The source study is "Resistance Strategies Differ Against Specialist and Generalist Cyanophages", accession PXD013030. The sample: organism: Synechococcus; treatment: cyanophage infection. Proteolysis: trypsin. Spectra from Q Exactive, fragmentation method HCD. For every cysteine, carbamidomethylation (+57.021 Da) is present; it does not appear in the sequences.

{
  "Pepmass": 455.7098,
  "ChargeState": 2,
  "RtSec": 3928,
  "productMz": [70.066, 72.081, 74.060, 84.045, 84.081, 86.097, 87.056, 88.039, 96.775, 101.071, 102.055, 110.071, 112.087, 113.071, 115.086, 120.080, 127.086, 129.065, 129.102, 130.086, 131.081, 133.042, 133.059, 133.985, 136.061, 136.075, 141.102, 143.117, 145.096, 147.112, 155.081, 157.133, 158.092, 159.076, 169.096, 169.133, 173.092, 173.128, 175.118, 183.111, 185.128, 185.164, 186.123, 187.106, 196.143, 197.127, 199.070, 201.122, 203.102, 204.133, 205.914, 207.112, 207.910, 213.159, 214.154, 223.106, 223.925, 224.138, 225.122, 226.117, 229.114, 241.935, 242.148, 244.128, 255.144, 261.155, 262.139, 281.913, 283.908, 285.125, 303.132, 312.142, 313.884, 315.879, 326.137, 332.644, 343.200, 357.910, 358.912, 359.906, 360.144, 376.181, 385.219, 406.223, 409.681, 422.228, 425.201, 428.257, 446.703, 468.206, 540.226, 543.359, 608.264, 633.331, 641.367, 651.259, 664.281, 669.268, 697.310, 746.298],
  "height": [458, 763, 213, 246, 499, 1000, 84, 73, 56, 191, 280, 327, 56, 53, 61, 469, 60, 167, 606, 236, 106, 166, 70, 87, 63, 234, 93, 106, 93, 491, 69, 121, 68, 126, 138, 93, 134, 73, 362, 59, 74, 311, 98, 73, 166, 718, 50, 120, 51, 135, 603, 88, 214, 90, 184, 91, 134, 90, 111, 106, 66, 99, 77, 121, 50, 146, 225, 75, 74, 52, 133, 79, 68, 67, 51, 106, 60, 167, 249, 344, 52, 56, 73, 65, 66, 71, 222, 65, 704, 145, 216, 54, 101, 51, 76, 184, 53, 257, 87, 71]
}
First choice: QIEDYDK 99%
Calculated monoisotopic mass: 909.4080 Da; Precursor mass error: -3.2 ppm; Bond coverage: 5 of 6; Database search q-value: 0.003; Peptide ends: one end was not made by the enzyme; Stretches of unproven order: Q1-I2
Fragment matches:
ion	m/z
imm E-H2O	84.045
imm K-NH3	84.081
imm L/I	86.097
imm D	88.039
a1	101.071
imm E	102.055
y1-H2O	129.102
y1-NH3	130.086
imm Y	136.075
y1	147.112
a2	214.154
b2-H2O	224.138
b2-NH3	225.122
b2	242.148
y2-H2O	244.128
y2	262.139
y5-H2O²⁺	326.137
a3	343.200
y3	425.201
precursor-H2O²⁺	446.703
b4-H2O	468.206
y4	540.226
y5-H2O	651.259
y5	669.268
b6-H2O	746.298